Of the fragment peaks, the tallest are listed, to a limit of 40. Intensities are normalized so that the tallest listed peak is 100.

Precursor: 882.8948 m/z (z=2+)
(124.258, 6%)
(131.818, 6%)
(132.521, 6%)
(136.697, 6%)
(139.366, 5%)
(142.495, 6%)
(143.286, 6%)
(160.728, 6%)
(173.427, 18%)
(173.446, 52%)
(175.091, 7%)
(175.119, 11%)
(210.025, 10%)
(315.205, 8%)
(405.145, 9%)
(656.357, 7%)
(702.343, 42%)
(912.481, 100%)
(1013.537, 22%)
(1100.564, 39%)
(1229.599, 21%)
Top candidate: MADSMESTPLPSVEDR
How sure: 0.90
Elemental formula: C71H117N19O29S2
Theoretical neutral mass: 1763.7706 Da
Error: +2.5 ppm
Share of listed intensity explained: 64%
Bond coverage: 7 of 15
Organism: Mus musculus
Ion assignments:
(124.258, 6%) = unassigned
(131.818, 6%) = unassigned
(132.521, 6%) = unassigned
(136.697, 6%) = unassigned
(139.366, 5%) = unassigned
(142.495, 6%) = unassigned
(143.286, 6%) = unassigned
(160.728, 6%) = unassigned
(173.427, 18%) = unassigned
(173.446, 52%) = unassigned
(175.091, 7%) = a2
(175.119, 11%) = y1
(210.025, 10%) = unassigned
(315.205, 8%) = unassigned
(405.145, 9%) = b4
(656.357, 7%) = unassigned
(702.343, 42%) = y6
(912.481, 100%) = y8
(1013.537, 22%) = y9
(1100.564, 39%) = y10
(1229.599, 21%) = y11

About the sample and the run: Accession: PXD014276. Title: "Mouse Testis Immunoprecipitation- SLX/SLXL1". Species sampled: Mus musculus. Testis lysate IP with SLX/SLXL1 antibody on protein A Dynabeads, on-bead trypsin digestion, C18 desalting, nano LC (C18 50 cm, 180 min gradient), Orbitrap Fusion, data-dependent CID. Recorded for this sample: material: testis lysate; treatment: SLX/SLXL1 antibody immunoprecipitation. Enzyme: trypsin. Note that fragmentation was by HCD.